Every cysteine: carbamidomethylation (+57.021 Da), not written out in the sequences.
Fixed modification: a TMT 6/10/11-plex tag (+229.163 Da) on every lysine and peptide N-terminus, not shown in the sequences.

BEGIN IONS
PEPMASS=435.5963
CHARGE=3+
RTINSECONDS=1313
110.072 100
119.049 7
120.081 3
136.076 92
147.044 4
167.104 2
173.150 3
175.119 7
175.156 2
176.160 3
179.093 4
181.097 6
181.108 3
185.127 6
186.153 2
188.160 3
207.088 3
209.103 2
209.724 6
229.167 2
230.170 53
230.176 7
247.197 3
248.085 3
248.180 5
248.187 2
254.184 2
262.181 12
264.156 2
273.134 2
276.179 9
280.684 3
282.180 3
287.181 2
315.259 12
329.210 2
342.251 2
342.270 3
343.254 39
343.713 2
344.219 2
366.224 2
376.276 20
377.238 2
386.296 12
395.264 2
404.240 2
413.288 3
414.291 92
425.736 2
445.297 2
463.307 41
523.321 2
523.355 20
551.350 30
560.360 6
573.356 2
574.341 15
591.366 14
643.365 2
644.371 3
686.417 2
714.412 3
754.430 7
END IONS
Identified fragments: y1 = 376.276; y2 = 463.307; y3 = 591.366; y4 = 754.430; b1 = 343.254; b2 = 414.291; b3 = 551.350; b3 2+ = 276.179; b4 = 714.412; y2-H2O = 445.297; y3-H2O = 573.356; y3-NH3 = 574.341; y3-H2O 2+ = 287.181; a1 = 315.259; a2 = 386.296; a3 = 523.355; a4 = 686.417; int(AH-CO) = 181.108; int(AH) = 209.103; immonium H = 110.072; immonium Y = 136.076; cleaved tag = 230.170
ID: LAHYQSK (confidence 99%)
Monoisotopic mass: 1303.7654 Da | Share of listed intensity explained: 80% | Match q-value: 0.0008 | Source protein: Zinc finger protein 346 (ZNF346, Q9UL40) | Protein's organism: Homo sapiens | Order not fixed by the main ion series: none

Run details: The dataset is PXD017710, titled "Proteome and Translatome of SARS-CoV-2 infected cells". The sample comes from Homo sapiens. Experimental condition: run type: fraction series; material: cells; fraction: 8. Digestion protease: trypsin. Spectra from Q Exactive HF, fragmentation method HCD.